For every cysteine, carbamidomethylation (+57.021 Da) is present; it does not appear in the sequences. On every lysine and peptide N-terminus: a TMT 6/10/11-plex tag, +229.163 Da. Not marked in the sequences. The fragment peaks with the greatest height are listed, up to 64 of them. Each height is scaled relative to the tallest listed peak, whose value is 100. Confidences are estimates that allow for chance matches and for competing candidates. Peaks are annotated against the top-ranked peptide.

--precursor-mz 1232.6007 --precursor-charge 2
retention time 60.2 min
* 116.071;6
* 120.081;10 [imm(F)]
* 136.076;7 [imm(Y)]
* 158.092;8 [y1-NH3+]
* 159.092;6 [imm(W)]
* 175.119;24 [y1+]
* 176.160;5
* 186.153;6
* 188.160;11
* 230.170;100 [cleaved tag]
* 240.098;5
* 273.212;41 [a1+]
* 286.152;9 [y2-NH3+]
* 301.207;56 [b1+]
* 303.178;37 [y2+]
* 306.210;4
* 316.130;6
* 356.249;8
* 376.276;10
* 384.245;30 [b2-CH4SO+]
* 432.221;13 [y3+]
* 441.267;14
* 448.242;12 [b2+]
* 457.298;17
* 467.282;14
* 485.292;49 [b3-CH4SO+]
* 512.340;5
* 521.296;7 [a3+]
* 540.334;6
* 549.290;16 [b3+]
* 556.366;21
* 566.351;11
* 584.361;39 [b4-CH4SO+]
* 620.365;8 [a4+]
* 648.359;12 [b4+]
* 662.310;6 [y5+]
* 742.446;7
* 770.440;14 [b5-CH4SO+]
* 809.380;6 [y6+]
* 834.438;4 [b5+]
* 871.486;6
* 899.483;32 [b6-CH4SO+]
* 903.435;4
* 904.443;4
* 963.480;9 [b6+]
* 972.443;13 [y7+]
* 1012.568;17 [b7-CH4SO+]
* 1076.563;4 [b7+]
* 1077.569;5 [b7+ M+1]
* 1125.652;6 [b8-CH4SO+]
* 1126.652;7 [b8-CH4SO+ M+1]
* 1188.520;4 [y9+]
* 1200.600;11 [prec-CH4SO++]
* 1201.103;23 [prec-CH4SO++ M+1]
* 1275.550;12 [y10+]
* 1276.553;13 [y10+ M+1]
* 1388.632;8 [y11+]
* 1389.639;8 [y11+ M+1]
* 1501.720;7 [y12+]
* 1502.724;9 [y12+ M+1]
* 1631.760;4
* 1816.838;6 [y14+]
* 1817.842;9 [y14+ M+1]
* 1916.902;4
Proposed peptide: AM(+15.99)TVWELISSEYFTEEQR
ID confidence: 0.99
Elemental formula: C107[13C]4H167N24[15N]O36S | Backbone bonds with an ion: 15 of 17 | From protein: Plectin (Plec, Q9QXS1)

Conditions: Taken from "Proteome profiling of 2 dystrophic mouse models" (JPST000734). This one is from Mus musculus. The proteins underwent trypsin digestion. The measurements used Q Exactive as the mass spectrometer and HCD for fragmentation.